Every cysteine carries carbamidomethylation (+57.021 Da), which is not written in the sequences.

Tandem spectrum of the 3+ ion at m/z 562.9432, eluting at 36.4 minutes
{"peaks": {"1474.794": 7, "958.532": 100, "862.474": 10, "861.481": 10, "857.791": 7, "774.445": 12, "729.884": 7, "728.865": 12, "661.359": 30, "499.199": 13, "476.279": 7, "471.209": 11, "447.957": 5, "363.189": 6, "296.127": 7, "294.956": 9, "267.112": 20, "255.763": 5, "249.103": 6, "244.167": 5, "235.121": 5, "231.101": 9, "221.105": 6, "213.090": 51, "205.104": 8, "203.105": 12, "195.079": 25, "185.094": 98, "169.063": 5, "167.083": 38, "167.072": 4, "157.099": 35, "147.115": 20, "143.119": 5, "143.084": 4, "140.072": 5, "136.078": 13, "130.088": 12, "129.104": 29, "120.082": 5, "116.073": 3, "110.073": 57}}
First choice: (+42.01)-STTMEHPSLGQLSEK
Assignment confidence: firm, 99%
PTMs: acetylation on the N-terminus
Theoretical neutral mass: 1685.7931 Da
Precursor mass error: +8.7 ppm
Intensity explained: 79%
Protein match: Integrin beta-8 (ITGB8, P26012)
Position in protein: 317-331
Order not fixed by the main ion series: S1-T2, T3-H6, G10-Q11, S13-E14
Annotation: 110.07 (H immonium), 129.10 (y1-H2O), 130.09 (y1-NH3), 147.12 (y1), 157.10 (PS-CO internal), 167.08 (PS-H2O internal), 185.09 (PS internal), 203.11 (a2), 213.09 (b2-H2O), 231.10 (b2), 235.12 (HP internal), 249.10 (EH-H2O internal), 267.11 (EH internal), 363.19 (y3), 476.28 (y4), 499.20 (TMEH internal), 661.36 (y6), 728.87 (y13++), 774.45 (y7), 861.48 (y8), 958.53 (y9)

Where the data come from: This one is from Homo sapiens. Protein cleavage by trypsin. The data were collected using HCD fragmentation.